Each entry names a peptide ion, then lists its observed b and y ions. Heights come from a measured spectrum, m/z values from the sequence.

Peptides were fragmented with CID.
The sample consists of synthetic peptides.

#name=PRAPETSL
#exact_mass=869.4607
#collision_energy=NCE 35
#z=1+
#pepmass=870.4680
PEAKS
254.161 <190> "b2+"; 320.182 <20> "y3+"; 325.198 <30> "b3+"; 422.251 <30> "b4+"; 546.277 <659> "y5+";
551.294 <999> "b5+"; 617.314 <90> "y6+"; 652.341 <150> "b6+"; 739.373 <609> "b7+"

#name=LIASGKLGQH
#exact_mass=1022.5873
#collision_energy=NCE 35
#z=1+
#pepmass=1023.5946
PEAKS
341.157 <50> "y3+"; 385.245 <10> "b4+"; 442.266 <30> "b5+"; 454.241 <160> "y4+"; 570.361 <180> "b6+";
582.336 <130> "y5+"; 639.357 <190> "y6+"; 683.445 <739> "b7+"; 726.389 <330> "y7+"; 740.466 <210> "b8+";
797.426 <490> "y8+"; 868.525 <999> "b9+"; 910.510 <40> "y9+"

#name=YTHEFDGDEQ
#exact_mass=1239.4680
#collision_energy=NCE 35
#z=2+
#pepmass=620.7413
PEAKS
265.118 <20> "b2+"; 276.119 <60> "y2+"; 391.146 <30> "y3+"; 402.177 <30> "b3+"; 448.167 <80> "y4+";
483.185 <80> "b8++"; 488.686 <20> "y8++"; 531.220 <110> "b4+"; 539.210 <90> "y9++"; 547.707 <350> "b9++";
563.194 <190> "y5+"; 678.288 <210> "b5+"; 710.263 <70> "y6+"; 793.315 <210> "b6+"; 839.305 <40> "y7+";
850.337 <80> "b7+"; 965.364 <380> "b8+"; 976.364 <20> "y8+"; 1077.412 <70> "y9+"; 1094.406 <999> "b9+"

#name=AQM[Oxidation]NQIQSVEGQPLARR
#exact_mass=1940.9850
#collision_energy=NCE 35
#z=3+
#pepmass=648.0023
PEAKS
200.103 <30> "b2+"; 306.701 <20> "y5++"; 347.138 <10> "b3+"; 399.241 <30> "y7++"; 463.762 <20> "y8++";
513.296 <10> "y9++"; 556.812 <40> "y10++"; 589.240 <20> "b5+"; 612.394 <30> "y5+"; 620.841 <220> "y11++";
677.383 <120> "y12++"; 702.324 <10> "b6+"; 741.413 <80> "y13++"; 798.434 <360> "y14++"; 871.952 <999> "y15++"

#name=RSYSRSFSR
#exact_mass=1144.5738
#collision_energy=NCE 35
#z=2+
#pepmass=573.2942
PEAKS
409.219 <12> "y3+"; 442.722 <36> "b7++"; 451.728 <48> "y7++"; 486.238 <143> "b8++"; 494.236 <24> "b4+";
495.244 <999> "y8++"; 496.251 <48> "y4+"; 650.337 <24> "b5+"; 902.448 <12> "y7+"; 971.469 <48> "b8+";
989.480 <95> "y8+"

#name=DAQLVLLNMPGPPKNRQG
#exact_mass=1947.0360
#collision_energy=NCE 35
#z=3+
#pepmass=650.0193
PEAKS
315.130 <80> "b3+"; 398.725 <90> "y7++"; 427.236 <50> "y8++"; 428.214 <160> "b4+"; 474.242 <20> "y4+";
475.762 <420> "y9++"; 527.282 <240> "b5+"; 541.282 <180> "y10++"; 598.304 <410> "y11++"; 602.337 <30> "y5+";
640.366 <280> "b6+"; 654.846 <10> "y12++"; 699.390 <40> "y6+"; 711.388 <999> "y13++"; 737.908 <20> "b14++";
753.451 <160> "b7+"; 760.922 <340> "y14++"; 796.442 <40> "y7+"; 817.464 <460> "y15++"; 853.464 <50> "y8+";
867.493 <60> "b8+"; 872.980 <40> "b16++"; 881.493 <90> "y16++"; 917.012 <10> "y17++"; 950.517 <40> "y9+";
998.534 <80> "b9+"; 1095.587 <20> "b10+"; 1152.608 <20> "b11+"

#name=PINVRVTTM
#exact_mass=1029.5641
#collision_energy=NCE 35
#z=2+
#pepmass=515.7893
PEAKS
150.058 <20> "y1+"; 211.144 <200> "b2+"; 251.106 <150> "y2+"; 290.682 <20> "b5++"; 325.187 <120> "b3+";
340.216 <40> "b6++"; 352.154 <30> "y3+"; 353.699 <10> "y6++"; 390.740 <90> "b7++"; 410.721 <40> "y7++";
424.255 <60> "b4+"; 441.264 <200> "b8++"; 451.222 <40> "y4+"; 580.357 <90> "b5+"; 607.323 <180> "y5+";
679.425 <130> "b6+"; 706.392 <150> "y6+"; 780.473 <260> "b7+"; 820.435 <999> "y7+"; 881.520 <130> "b8+";
933.519 <90> "y8+"

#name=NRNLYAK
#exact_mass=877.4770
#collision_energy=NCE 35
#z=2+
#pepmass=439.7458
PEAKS
147.113 <180> "y1+"; 218.150 <220> "y2+"; 249.643 <10> "b4++"; 271.151 <40> "b2+"; 304.674 <10> "y5++";
331.174 <30> "b5++"; 366.693 <30> "b6++"; 381.213 <110> "y3+"; 382.724 <40> "y6++"; 385.194 <50> "b3+";
494.297 <20> "y4+"; 498.278 <250> "b4+"; 608.340 <60> "y5+"; 661.342 <739> "b5+"; 732.379 <999> "b6+"

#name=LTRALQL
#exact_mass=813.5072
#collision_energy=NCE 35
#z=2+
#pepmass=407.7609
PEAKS
132.102 <130> "y1+"; 215.139 <50> "b2+"; 260.160 <140> "y2+"; 278.184 <20> "b5++"; 342.214 <999> "b6++";
351.219 <70> "y6++"; 371.240 <50> "b3+"; 373.245 <20> "y3+"; 442.277 <40> "b4+"; 444.282 <10> "y4+";
555.361 <370> "b5+"; 600.383 <110> "y5+"; 683.420 <559> "b6+"; 701.430 <60> "y6+"